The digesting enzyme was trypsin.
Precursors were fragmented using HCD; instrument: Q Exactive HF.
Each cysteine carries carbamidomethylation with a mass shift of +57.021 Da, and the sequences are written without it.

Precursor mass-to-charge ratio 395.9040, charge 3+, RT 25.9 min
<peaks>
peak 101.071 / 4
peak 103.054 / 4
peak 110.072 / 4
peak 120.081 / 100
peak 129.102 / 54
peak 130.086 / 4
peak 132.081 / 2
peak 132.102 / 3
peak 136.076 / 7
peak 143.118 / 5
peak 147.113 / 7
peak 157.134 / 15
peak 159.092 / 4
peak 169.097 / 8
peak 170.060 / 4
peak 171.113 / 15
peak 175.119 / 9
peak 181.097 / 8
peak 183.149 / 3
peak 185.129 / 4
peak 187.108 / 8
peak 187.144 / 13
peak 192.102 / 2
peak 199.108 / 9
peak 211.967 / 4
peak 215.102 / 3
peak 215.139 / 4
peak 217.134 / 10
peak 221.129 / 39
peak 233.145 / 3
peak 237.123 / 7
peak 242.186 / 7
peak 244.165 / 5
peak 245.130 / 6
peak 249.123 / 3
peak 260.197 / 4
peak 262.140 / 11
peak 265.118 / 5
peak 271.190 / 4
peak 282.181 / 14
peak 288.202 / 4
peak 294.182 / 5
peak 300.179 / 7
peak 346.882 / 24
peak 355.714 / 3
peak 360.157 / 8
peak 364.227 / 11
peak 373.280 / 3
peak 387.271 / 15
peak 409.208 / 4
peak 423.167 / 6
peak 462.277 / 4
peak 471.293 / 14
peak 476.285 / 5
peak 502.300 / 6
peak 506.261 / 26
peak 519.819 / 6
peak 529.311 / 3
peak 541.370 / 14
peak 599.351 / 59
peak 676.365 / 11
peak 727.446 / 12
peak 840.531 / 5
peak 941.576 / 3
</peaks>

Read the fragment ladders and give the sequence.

In neutral form, the 3+ precursor at m/z 395.9040 has a mass of 1184.690 Da.

From a start of water plus a proton (19.018), the y ions read from the C-terminal end:
y1 175.119: +156.101 = R
y2 288.202: +113.083 = L/I
y3 387.271: +99.069 = V
y4 502.300: +115.029 = D
y5 599.351: +97.051 = P
y6 727.446: +128.095 = K
y7 840.531: +113.085 = L/I
y8 941.576: +101.045 = T
Subtract the last y ion from the whole peptide (MH+): 244.12 = maybe F + P, or L/I + M; order not shown

Result: [gap 244.12]TLKPDVLR, incomplete where a mass is shown. L is written for L/I.

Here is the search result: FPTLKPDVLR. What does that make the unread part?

The gap of 244.12 is FP, calculated 244.121.
Total: 1184.692 Da calculated, 1184.690 Da from the precursor.

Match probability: 99%
Matched peaks:
  120.081 imm F
  599.351 y5
  346.882 y9³⁺
  171.113 internal-PT-CO
  387.271 y3
  471.293 y8²⁺
  187.144 internal-TL-CO
  727.446 y6
  364.227 y6²⁺
  217.134 a2
  199.108 internal-PT
  175.119 y1
  187.108 internal-DV-CO
  181.097 internal-PT-H2O
  300.179 y5²⁺
  242.186 internal-LK
  519.819 y9²⁺
  245.130 b2
  502.300 y4
  840.531 y7
  294.182 b5²⁺
  215.139 internal-TL
  288.202 y2
  355.714 y6-NH3²⁺
  941.576 y8
  215.102 internal-DV